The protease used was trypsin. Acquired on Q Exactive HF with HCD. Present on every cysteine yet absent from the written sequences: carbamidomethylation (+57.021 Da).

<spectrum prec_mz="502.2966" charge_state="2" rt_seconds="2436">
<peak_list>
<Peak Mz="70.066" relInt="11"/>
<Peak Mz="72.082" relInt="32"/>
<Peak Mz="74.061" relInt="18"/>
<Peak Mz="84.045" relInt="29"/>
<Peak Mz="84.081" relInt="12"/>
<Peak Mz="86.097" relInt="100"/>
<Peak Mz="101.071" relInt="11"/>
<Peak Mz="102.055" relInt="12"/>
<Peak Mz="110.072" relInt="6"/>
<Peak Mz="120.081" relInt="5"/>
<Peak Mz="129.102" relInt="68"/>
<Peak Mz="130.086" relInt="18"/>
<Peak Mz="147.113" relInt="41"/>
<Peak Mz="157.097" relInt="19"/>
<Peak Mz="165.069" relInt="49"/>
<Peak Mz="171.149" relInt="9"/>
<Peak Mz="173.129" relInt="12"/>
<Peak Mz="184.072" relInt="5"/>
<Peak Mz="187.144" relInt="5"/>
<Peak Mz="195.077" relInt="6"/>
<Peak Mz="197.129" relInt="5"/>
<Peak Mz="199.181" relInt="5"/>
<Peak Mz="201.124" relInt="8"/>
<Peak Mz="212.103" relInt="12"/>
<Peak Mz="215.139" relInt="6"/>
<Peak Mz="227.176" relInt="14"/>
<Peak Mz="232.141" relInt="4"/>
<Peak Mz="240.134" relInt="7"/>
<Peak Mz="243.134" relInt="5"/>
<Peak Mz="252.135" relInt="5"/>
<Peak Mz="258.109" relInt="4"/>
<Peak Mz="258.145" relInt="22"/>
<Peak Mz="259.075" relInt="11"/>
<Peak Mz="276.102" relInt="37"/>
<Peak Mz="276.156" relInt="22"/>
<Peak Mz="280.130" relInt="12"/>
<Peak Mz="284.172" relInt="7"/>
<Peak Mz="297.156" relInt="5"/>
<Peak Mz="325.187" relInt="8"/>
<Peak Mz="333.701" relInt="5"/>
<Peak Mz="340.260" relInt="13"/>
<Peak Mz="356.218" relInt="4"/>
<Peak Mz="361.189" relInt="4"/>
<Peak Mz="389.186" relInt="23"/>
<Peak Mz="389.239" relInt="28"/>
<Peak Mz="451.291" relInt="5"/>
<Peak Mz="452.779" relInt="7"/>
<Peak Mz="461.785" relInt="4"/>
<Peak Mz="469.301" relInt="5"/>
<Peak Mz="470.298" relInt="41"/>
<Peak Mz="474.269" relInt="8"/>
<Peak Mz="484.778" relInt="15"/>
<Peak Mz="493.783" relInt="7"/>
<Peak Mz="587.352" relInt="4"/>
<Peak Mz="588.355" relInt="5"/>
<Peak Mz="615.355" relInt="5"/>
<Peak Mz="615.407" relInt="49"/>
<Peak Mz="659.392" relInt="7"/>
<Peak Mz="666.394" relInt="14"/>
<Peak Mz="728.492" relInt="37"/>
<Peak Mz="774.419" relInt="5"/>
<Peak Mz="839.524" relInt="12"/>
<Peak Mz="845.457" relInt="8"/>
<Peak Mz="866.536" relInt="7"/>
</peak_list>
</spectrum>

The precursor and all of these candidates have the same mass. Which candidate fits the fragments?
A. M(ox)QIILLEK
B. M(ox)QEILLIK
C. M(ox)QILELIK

Chosen: A (M(ox)QIILLEK). Matched ions (b and y): 8 for A, 3 for B and 5 for C.

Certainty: 99%
Matched peaks: {"86.097": "immonium L/I", "129.102": "y1-H2O", "615.407": "y5", "147.113": "y1", "470.298": "p-CH4SO^2+", "728.492": "y6", "276.102": "b2", "84.045": "immonium E-H2O", "389.239": "y3", "389.186": "b3", "276.156": "y2", "258.145": "y2-H2O", "130.086": "y1-NH3", "227.176": "int. II", "340.260": "int. IIL", "839.524": "y7-NH3", "84.081": "immonium K-NH3", "212.103": "b2-CH4SO", "102.055": "immonium E", "101.071": "immonium Q", "259.075": "b2-NH3", "325.187": "b3-CH4SO", "493.783": "p-NH3^2+", "215.139": "int. LE-CO", "199.181": "int. II-CO", "243.134": "int. LE", "469.301": "int. ILLE", "615.355": "b5", "361.189": "a3", "356.218": "int. LLE"}